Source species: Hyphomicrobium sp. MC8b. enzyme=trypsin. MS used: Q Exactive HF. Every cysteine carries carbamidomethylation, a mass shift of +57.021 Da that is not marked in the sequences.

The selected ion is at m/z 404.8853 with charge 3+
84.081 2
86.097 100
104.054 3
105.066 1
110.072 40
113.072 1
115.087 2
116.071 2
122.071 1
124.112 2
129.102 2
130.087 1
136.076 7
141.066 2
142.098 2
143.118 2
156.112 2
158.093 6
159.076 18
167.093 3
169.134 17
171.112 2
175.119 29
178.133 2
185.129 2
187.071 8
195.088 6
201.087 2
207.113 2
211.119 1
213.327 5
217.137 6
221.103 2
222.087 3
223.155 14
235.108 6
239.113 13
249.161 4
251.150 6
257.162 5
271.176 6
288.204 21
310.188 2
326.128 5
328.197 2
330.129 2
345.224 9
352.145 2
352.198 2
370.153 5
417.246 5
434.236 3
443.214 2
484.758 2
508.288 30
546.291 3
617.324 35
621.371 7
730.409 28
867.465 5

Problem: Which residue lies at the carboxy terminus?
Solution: Arginine, R.

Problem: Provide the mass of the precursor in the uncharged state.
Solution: 1211.634 Da, from (m/z − 1.00728) × 3.

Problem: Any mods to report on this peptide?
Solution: None to report.

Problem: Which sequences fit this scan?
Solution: {"IMTHIAEEIR": "confident"}

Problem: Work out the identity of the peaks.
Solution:
86.097  imm L/I
104.054  imm M
110.072  imm H
158.093  y1-NH3
175.119  y1
185.129  int(IA)
201.087  int(AE)
211.119  int(TH-CO)
217.137  a2
221.103  int(TH-H2O)
223.155  int(HI-CO)
239.113  int(TH)
251.150  int(HI)
271.176  y2-NH3
288.204  y2
330.129  int(AEE)
352.145  int(MTH-H2O)
352.198  int(THI)
370.153  int(MTH)
417.246  y3
434.236  y7 2+
443.214  int(IAEE)
484.758  y8 2+
546.291  y4
617.324  y5
730.409  y6
867.465  y7